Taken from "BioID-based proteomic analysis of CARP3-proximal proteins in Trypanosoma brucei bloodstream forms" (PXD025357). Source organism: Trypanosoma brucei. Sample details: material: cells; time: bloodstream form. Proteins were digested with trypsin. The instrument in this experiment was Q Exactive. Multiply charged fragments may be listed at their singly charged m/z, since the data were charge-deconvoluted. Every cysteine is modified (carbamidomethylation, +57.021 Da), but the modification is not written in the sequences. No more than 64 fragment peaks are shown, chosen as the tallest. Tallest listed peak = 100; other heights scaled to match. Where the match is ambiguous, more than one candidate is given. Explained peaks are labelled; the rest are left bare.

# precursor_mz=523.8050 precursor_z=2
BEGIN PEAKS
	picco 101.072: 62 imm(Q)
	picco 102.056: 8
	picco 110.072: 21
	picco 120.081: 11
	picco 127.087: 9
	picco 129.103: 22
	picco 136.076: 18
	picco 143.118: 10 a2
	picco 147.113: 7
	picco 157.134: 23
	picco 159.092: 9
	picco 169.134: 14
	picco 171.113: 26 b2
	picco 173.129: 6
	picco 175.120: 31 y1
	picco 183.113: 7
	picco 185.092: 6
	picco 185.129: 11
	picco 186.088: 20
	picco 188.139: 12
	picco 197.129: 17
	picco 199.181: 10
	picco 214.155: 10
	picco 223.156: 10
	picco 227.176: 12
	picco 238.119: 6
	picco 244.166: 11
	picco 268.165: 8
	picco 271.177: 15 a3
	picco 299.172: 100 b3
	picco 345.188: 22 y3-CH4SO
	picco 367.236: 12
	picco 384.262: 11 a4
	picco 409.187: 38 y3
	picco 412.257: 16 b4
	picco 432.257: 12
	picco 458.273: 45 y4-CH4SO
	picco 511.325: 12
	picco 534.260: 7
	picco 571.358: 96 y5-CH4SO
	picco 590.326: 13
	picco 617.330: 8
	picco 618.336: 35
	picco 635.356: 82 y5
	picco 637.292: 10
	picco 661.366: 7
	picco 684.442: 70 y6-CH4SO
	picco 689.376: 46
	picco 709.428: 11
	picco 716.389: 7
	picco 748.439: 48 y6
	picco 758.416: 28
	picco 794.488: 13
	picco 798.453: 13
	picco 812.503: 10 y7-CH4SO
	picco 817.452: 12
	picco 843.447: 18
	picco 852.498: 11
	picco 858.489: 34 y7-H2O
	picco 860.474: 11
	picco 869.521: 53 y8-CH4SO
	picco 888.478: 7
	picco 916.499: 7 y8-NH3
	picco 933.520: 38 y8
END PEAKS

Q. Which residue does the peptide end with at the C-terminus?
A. That is arginine (R).

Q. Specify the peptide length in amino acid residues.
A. Length: 9 residues.

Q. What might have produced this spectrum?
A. {"IGQILLSM[Oxidation]R": "99%"}